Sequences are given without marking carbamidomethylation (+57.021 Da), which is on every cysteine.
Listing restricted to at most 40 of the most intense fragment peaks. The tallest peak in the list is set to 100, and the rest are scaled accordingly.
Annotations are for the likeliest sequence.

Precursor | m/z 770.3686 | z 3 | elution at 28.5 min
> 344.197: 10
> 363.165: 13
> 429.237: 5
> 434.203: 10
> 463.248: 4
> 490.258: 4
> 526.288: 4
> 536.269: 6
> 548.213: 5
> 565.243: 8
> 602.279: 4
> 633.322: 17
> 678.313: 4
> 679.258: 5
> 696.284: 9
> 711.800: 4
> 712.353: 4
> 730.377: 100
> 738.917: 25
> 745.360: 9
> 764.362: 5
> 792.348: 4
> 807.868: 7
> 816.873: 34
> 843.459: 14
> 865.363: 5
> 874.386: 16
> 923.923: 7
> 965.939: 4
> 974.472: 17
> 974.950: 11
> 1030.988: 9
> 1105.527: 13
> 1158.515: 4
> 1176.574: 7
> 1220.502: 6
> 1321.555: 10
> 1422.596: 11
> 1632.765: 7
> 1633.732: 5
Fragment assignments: {"1220.50": "y10", "1321.56": "y11", "1422.60": "y12", "711.80": "y12(2+)", "1632.77": "y14", "816.87": "y14(2+)", "874.39": "y15(2+)", "923.92": "y16(2+)", "1030.99": "y18(2+)", "463.25": "b4", "807.87": "y14-H2O(2+)", "965.94": "y17-NH3(2+)", "344.20": "b3-H2O", "764.36": "p-H2O(3+)", "429.24": "int(ITVD)"}
Matches: {"FTITVDPLTTDADEKEHTFE": "weak, 45%", "FTLTVDPLTTDADEKEHTFE": "weak, 45%"}
Precursor neutral mass: 2308.084 Da

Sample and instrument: Sampled organism(s): Myxococcus xanthus. Sample conditions: material: cells; treatment: biotin 100 µM and cephalexin 35 µg/ml; time: 4 h; medium: 1% CTT liquid medium; extract: streptavidin enrichment of biotinylated proteins, on-bead tryptic digest. Cleaved with trypsin. The fragmentation method was HCD, and the measurements were made on Orbitrap Exploris 480.